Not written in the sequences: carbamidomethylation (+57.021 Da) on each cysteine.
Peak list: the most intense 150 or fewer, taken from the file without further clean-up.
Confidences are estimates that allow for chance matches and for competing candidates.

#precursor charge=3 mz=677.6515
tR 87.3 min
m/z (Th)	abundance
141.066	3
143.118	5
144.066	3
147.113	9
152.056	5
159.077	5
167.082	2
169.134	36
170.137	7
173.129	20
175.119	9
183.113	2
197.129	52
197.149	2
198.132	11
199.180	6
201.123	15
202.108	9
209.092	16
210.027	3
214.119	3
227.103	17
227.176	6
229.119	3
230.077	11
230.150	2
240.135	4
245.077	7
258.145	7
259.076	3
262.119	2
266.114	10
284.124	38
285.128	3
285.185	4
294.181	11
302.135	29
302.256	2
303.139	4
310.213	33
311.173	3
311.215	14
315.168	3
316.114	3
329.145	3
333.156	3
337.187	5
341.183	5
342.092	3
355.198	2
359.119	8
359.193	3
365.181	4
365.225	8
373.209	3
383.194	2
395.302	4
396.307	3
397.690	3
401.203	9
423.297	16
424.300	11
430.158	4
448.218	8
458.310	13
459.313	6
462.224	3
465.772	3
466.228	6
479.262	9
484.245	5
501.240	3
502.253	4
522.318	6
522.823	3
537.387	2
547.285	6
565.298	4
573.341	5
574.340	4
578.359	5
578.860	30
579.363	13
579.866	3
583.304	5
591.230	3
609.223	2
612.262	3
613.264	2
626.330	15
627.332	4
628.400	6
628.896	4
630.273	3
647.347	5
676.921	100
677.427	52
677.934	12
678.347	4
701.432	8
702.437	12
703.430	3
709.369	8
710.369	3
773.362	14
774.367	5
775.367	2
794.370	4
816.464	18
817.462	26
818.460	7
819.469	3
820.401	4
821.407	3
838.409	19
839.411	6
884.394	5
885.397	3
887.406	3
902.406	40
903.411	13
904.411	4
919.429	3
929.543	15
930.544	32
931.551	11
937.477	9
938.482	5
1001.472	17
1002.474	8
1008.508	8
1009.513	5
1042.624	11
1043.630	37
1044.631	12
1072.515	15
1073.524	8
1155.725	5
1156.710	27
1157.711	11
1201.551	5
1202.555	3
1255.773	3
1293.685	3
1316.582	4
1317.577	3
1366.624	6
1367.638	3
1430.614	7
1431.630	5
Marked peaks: y1 +K 147.113, y2 +F 294.181, y3^2 +A 183.113, y4 +N 479.262, y4^2 240.135, y5 +F 626.330, y6 +M(ox) 773.362, y7 +E 902.406, y8 +V 1001.472, y8^2 501.240, y9 +A 1072.515, y10 +E 1201.551, y11 +D 1316.582, y12 +N 1430.614, b1 +(ac)-T 144.066, b3 +TG 302.135, b4 +V 401.203, b5 +T 502.253, y6-CH4SO 709.369, y7-CH4SO 838.409, y7-H2O 884.394, y8-CH4SO 937.477, y12-CH4SO 1366.624, b2-H2O 227.103, b3-H2O 284.124, b4-H2O 383.194, b5-H2O 484.245, b6-H2O 583.304, a4 373.209, int TGV 258.145, int TVN 315.168, int DEA 316.114, int VND 329.145, int FNA 333.156, int NDE 359.119, int TGVT 359.193, int NDEA 430.158, b3-H2O 13C 285.128, b3 13C 303.139, y5 13C 627.332, y6-CH4SO 13C 710.369, y6 13C 774.367, y6 13C2 775.367, y7-CH4SO 13C 839.411, y7-H2O 13C 885.397, y7 13C 903.411, y7 13C2 904.411, y8-CH4SO 13C 938.482, y8 13C 1002.474, y9 13C 1073.524, y10 13C 1202.555, y11 13C 1317.577, y12-CH4SO 13C 1367.638, y12 13C 1431.630
Best candidate: (ac)-TTGVTVNDEAVEM(ox)FNAFK (confidence 99%)
Molecular formula: C88H135N21O32S
Calculated monoisotopic mass: 2029.9303 Da
Precursor mass error: +1.2 ppm
Backbone bonds with an ion: 16 of 17
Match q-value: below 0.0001
Protein: ADF-H domain-containing protein (Esi_0349_0021, D7FYP5)
Position in protein: 2-19
Neutral mass: 2029.933 Da
Order not shown by the fragments: T2-G3

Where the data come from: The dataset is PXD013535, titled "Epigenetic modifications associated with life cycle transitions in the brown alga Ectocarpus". This sample is of Ectocarpus siliculosus origin. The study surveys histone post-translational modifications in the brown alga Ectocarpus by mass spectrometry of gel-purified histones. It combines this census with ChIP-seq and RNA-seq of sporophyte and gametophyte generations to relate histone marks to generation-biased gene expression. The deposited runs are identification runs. Conditions of this sample: strain: Ec32; material: histones from isolated nuclei; extract: acid-extracted histones, SDS-PAGE gel band, protease digest. Proteolytic enzyme: trypsin. Mass spectrometer: Q Exactive HF-X. Fragmentation method: HCD.